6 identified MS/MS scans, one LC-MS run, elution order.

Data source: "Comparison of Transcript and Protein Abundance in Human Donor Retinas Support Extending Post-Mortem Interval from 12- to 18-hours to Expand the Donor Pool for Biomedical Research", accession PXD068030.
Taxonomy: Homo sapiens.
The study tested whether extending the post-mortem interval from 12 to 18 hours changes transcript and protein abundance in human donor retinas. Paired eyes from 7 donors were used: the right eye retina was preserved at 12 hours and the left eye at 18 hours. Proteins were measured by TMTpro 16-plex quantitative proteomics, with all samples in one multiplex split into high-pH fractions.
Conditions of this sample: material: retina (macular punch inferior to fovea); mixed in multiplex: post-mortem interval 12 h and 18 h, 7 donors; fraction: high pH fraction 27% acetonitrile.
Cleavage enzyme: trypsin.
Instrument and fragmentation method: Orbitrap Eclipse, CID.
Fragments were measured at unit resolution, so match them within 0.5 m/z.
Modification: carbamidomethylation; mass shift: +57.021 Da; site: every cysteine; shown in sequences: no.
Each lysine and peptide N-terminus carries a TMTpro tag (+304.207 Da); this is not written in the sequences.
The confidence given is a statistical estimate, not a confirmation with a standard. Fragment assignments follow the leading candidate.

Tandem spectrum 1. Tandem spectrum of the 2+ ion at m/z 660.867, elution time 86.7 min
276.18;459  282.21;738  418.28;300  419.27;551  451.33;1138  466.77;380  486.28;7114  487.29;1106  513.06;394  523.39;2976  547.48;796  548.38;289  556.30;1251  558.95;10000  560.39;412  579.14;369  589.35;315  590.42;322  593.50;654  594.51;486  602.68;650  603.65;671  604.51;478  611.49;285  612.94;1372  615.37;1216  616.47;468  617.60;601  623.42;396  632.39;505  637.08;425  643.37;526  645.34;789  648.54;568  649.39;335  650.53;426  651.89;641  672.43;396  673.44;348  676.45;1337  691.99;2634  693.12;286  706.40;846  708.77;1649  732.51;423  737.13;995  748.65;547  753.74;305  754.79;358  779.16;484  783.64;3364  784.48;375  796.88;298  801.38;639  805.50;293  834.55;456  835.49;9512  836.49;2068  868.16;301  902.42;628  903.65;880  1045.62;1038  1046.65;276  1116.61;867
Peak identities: 276.18 [y2] | 486.28 [y4] | 706.40 [y6] | 805.50 [y7] | 902.42 [y8] | 419.27 [b1] | 615.37 [b3] | 672.43 [b4] | 835.49 [b5] | 1045.62 [b7] | 1116.61 [b8] | 651.89 [parent-H2O²⁺] | 487.29 [y4+i] | 616.47 [b3+i] | 836.49 [b5+i] | 1046.65 [b7+i]
Best match: NPVGYPLAW
Reliability: 99%
Alternative assignments: none in contention
Theoretical neutral mass: 1319.7199 Da | Precursor neutral mass: 1319.719 Da | Residues the ladder does not order: P6-L7

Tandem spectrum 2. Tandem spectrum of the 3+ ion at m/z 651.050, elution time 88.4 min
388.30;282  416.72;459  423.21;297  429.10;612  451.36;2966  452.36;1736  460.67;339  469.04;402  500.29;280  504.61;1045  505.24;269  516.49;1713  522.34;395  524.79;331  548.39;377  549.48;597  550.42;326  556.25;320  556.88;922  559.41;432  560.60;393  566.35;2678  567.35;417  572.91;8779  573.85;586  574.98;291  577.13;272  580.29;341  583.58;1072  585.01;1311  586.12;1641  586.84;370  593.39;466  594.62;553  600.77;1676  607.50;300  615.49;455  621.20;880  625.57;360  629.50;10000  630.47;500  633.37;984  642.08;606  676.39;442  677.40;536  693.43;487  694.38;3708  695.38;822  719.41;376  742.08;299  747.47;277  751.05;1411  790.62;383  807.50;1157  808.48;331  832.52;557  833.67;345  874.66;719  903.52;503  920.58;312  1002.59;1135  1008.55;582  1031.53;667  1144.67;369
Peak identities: 451.36 [y1] | 566.35 [y2] | 694.38 [y3] | 807.50 [y4] | 920.58 [y5] | 524.79 [y6²⁺] | 719.41 [b4] | 832.52 [b5] | 1031.53 [b7] | 1144.67 [b8] | 572.91 [b8²⁺] | 629.50 [b9²⁺] | 693.43 [b10²⁺] | 751.05 [b11²⁺] | 676.39 [y3-H2O] | 677.40 [y3-NH3] | 516.49 [b7²⁺ or y6-NH3²⁺] | 567.35 [y2+i] | 695.38 [y3+i] | 808.48 [y4+i] | 833.67 [b5+i]
Best match: DN(+0.98)ALLAQLIQDK
Reliability: 95%
Alternative assignments: none in contention
Theoretical neutral mass: 1950.1283 Da | Precursor neutral mass: 1950.128 Da | Residues the ladder does not order: D1-L4

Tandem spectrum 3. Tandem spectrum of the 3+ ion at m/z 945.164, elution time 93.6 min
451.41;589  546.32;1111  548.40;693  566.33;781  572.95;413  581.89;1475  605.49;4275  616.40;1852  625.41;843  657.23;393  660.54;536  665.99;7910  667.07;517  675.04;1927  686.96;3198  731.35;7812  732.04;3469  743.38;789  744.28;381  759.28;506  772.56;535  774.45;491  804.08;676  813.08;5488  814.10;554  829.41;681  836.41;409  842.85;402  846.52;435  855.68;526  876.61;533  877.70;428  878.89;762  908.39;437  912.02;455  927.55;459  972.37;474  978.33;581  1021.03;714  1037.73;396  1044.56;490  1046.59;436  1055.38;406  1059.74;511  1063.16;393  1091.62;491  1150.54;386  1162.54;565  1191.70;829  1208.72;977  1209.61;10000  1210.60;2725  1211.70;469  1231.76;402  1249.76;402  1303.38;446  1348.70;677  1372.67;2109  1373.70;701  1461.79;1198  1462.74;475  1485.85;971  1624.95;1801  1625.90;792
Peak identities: 451.41 [y1] | 566.33 [y2] | 1209.61 [y8] | 605.49 [y8²⁺] | 1372.67 [y9] | 686.96 [y9²⁺] | 1485.85 [y10] | 743.38 [y10²⁺] | 836.41 [y12²⁺] | 1091.62 [b8] | 546.32 [b8²⁺] | 1162.54 [b9] | 581.89 [b9²⁺] | 1249.76 [b10] | 625.41 [b10²⁺] | 1348.70 [b11] | 675.04 [b11²⁺] | 1461.79 [b12] | 731.35 [b12²⁺] | 1624.95 [b13] | 813.08 [b13²⁺] | 548.40 [y2-H2O] | 616.40 [b10-H2O²⁺] | 665.99 [b11-H2O²⁺] | 804.08 [b13-H2O²⁺] | 1191.70 [y8-H2O or b20²⁺] | 1210.60 [y8+i] | 1373.70 [y9+i] | 1462.74 [b12+i] | 1625.90 [b13+i]
Best match: SVN(+0.98)SLDGLASVLYPGCDTLDK
Reliability: 95%
Alternative assignments: none in contention
Theoretical neutral mass: 2832.4712 Da | Precursor neutral mass: 2832.470 Da | Residues the ladder does not order: S1-L8, P14-L19

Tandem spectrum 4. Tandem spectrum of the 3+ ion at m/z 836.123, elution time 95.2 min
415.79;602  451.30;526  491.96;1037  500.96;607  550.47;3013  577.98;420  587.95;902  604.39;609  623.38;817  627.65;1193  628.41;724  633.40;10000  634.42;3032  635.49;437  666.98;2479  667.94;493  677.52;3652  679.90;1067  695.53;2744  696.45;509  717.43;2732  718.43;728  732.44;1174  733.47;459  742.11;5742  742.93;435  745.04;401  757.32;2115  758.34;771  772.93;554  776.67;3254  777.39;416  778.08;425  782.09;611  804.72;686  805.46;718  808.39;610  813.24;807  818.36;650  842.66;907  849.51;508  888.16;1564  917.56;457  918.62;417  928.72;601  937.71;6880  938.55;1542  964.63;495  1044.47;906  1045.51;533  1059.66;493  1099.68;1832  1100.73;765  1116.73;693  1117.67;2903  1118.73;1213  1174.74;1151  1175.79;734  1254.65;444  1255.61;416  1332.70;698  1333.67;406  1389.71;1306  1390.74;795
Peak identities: 633.40 [y5] | 732.44 [y6] | 1332.70 [y11] | 666.98 [y11²⁺] | 1389.71 [y12] | 695.53 [y12²⁺] | 745.04 [y13²⁺] | 604.39 [b3] | 717.43 [b4] | 917.56 [b6] | 1117.67 [b8] | 1174.74 [b9] | 587.95 [b9²⁺] | 888.16 [b14²⁺] | 937.71 [b15²⁺] | 1059.66 [b17²⁺] | 1099.68 [b8-H2O] | 627.65 [b10-H2O²⁺] | 634.42 [y5+i] | 718.43 [b4+i] | 733.47 [y6+i] | 1100.73 [b8-H2O+i] | 1118.73 [b8+i] | 1175.79 [b9+i] | 1333.67 [y11+i] | 1390.74 [y12+i]
Best match: AEVLISTVGPEDCVVPFLTR
Reliability: 90%
Alternative assignments: none in contention
Theoretical neutral mass: 2505.3474 Da | Precursor neutral mass: 2505.347 Da | Residues the ladder does not order: A1-V3, I5-S6, P10-V14, P16-F17, L18-R20

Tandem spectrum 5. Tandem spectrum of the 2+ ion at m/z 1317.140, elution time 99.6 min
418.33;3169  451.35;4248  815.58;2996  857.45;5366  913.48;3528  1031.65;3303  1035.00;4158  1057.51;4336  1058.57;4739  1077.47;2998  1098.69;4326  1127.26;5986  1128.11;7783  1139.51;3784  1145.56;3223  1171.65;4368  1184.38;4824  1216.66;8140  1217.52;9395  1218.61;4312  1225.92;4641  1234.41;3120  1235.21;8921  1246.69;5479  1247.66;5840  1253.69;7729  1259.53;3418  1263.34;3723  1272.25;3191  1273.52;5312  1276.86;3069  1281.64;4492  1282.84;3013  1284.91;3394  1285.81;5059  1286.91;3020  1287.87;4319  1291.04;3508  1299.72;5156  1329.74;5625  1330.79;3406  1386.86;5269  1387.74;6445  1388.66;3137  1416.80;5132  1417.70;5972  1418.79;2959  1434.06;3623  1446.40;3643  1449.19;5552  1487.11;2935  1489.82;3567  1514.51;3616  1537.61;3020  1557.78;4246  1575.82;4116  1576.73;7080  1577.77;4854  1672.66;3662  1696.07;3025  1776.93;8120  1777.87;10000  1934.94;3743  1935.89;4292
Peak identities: 857.45 [y8] | 1057.51 [y10] | 1217.52 [y11] | 1417.70 [y13] | 1575.82 [y15] | 418.33 [b1] | 815.58 [b5] | 1058.57 [b7] | 1145.56 [b8] | 1216.66 [b9] | 1329.74 [b10] | 1416.80 [b11] | 1576.73 [b12] | 1776.93 [b14] | 1934.94 [b16] | 913.48 [b6-NH3] | 1218.61 [y11+i] | 1330.79 [b10+i] | 1418.79 [y13+i] | 1577.77 [b12+i] | 1777.87 [b14+i] | 1935.89 [b16+i]
Best match: LPSNVDQSALSCSLSADGM(+15.99)LTF
Reliability: 90%
Alternative assignments: none in contention
Theoretical neutral mass: 2632.2685 Da | Precursor neutral mass: 2632.265 Da | Residues the ladder does not order: P2-V5, D6-Q7, S13-L14, S15-A16, D17-F22

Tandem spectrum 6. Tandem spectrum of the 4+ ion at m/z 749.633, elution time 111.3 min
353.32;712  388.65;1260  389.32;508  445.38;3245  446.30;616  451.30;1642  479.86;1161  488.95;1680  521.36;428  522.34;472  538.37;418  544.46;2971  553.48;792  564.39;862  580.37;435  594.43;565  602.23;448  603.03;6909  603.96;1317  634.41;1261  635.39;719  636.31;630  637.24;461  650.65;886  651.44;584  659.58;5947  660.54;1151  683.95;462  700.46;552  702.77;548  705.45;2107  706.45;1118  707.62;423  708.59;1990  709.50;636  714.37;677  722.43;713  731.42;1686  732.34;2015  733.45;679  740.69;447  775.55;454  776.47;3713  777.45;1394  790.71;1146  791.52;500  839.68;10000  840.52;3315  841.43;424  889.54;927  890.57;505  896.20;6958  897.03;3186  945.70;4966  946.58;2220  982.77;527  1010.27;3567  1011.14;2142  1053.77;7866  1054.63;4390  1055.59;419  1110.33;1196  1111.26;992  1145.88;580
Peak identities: 594.43 [y10²⁺] | 708.59 [y12²⁺] | 839.68 [y14²⁺] | 896.20 [y15²⁺] | 945.70 [y16²⁺] | 1010.27 [y17²⁺] | 1053.77 [y18²⁺] | 1110.33 [y19²⁺] | 1145.88 [y20²⁺] | 521.36 [b2] | 634.41 [b3] | 705.45 [b4] | 776.47 [b5] | 889.54 [b6] | 488.95 [b7²⁺] | 603.03 [b9²⁺] | 659.58 [b10²⁺] | 790.71 [b12²⁺] | 706.45 [b4+i] | 777.45 [b5+i] | 890.57 [b6+i]
Best match: DTLAAISEVLYVDLLEGDTECHAR isolated at M+1
Reliability: 99%
Alternative assignments: none in contention
Theoretical neutral mass: 2993.4977 Da | Precursor neutral mass: 2994.503 Da (M+1 peak) | Residues the ladder does not order: D1-T2, Y11-V12, D13-L14, L15-R24